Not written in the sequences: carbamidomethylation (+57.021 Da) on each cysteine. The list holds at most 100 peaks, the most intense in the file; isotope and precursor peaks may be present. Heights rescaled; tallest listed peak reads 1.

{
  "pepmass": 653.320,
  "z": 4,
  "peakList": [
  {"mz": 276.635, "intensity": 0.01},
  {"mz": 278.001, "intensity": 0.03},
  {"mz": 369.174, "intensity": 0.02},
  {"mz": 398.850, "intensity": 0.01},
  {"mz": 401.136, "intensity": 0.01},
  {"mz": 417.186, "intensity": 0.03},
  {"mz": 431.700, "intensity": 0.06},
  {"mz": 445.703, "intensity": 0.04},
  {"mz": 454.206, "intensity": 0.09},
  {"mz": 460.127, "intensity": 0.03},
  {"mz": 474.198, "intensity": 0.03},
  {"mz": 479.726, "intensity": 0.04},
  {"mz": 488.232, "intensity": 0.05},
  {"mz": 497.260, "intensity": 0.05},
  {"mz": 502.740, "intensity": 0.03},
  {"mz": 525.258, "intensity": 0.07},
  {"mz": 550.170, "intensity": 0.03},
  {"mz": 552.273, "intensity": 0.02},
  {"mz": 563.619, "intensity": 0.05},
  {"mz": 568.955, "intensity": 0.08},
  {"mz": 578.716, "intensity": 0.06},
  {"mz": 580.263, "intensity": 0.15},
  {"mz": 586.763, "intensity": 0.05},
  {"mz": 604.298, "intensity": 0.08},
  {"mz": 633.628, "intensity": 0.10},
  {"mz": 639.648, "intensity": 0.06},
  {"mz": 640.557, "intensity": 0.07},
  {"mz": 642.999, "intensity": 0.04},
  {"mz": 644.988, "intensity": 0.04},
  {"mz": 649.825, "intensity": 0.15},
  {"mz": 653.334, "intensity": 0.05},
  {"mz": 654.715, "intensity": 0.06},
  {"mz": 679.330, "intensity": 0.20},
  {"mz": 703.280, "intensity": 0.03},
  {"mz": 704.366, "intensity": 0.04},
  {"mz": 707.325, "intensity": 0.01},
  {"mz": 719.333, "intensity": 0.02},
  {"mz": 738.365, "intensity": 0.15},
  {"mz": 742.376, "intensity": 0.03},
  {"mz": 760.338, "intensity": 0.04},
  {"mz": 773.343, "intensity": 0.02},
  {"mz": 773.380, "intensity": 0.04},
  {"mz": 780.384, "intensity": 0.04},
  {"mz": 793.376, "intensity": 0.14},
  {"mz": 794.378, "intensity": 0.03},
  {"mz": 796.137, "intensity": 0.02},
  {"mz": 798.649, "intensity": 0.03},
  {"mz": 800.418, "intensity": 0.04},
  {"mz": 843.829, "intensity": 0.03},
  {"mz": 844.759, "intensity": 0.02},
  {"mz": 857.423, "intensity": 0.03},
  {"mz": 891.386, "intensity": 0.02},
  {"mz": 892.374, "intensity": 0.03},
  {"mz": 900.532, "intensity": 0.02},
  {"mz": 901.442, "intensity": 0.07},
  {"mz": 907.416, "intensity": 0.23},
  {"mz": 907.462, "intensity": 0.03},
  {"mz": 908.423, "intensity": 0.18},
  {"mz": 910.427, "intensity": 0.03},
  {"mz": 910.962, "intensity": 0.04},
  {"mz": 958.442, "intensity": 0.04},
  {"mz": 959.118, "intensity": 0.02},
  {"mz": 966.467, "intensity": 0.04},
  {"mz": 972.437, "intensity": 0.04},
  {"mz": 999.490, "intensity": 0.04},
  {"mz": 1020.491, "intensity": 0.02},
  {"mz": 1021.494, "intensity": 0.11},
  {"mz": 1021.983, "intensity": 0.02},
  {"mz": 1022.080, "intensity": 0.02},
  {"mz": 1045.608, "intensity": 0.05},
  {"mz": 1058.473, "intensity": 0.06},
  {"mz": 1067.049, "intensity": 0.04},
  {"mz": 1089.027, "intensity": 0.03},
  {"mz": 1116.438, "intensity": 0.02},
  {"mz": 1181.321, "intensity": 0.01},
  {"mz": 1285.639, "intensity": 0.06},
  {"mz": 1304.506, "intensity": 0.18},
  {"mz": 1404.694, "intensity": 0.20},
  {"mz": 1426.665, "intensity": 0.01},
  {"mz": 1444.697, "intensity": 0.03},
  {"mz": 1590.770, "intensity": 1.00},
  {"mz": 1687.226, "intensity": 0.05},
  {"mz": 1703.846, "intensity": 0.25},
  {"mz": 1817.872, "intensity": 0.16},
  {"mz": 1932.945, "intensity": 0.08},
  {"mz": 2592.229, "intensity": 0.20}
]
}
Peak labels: y9 907.42, y9^2+ 454.21, y10 +I 1020.49, y13 +DLR 1404.69, b7 892.37, b13 1590.77, b14 +I 1703.85, b16^2+ +PD 958.44, y9-17^2+ 445.70, y20-17^2+ 1089.03, b6-17 760.34, y9 M+1 908.42
Best match: K(+86.04)MAVCTDNVTDLRIPDGEAGFSK
Probability correct: 0.30

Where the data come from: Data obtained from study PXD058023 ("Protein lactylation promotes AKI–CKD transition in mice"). Source species: Mus musculus. Conditions of this sample: material: kidney. For digestion, trypsin was used. Spectra from timsTOF Pro. The peak lists were processed by MaxQuant, which moves fragments of known charge to their 1+ m/z.